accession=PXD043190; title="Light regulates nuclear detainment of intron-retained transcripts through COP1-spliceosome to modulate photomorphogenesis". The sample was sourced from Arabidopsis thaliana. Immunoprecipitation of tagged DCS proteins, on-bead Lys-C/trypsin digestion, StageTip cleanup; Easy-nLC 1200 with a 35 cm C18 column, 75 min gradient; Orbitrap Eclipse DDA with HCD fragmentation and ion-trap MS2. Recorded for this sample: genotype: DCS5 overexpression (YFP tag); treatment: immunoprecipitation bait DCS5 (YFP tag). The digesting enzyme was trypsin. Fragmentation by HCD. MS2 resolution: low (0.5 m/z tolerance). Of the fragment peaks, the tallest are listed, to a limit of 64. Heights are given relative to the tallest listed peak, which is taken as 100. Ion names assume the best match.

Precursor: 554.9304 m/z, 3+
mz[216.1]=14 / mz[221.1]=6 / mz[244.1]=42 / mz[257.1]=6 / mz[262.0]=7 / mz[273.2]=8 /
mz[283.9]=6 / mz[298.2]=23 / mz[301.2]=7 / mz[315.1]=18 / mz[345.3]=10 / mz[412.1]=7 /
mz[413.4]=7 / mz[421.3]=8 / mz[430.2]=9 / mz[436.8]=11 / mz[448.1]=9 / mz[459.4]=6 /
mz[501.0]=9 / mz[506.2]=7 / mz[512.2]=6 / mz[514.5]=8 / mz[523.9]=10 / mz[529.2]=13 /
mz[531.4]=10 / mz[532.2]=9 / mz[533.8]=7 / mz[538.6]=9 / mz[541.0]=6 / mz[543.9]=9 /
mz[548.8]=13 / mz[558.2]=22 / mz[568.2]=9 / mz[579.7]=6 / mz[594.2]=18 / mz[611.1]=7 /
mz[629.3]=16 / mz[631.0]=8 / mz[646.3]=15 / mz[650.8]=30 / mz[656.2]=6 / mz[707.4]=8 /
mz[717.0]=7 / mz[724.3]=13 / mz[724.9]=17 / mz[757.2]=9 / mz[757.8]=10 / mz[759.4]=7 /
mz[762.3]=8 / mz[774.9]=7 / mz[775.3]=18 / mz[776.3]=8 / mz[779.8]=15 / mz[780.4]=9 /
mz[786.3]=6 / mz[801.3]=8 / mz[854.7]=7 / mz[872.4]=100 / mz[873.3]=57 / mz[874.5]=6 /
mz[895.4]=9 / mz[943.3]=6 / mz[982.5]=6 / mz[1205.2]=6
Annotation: y2 (244.1); y3 (315.1); y4 (430.2); y6 (646.3); y7 (775.3); y8 (872.4); y8²⁺ (436.8); y9²⁺ (501.0); y10²⁺ (594.2); y11²⁺ (650.8); y12²⁺ (724.3); y13²⁺ (774.9); b2 (216.1); y3-NH3 (298.2); y4-H2O (412.1); y6-NH3 (629.3); y9-H2O (982.5); y7+i (776.3); y8+i (873.3)
Interpretation: NTFNWKPEDTDAPK
Reliability: 99%
Could also be: none
Chemical formula: C74H107N19O25
Precursor mass error: +0.5 ppm
Matched intensity: 52%
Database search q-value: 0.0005
Observed mass: 1661.769 Da
Termini: one end was not made by the enzyme
Order not shown by the fragments: D9-T10, P13-K14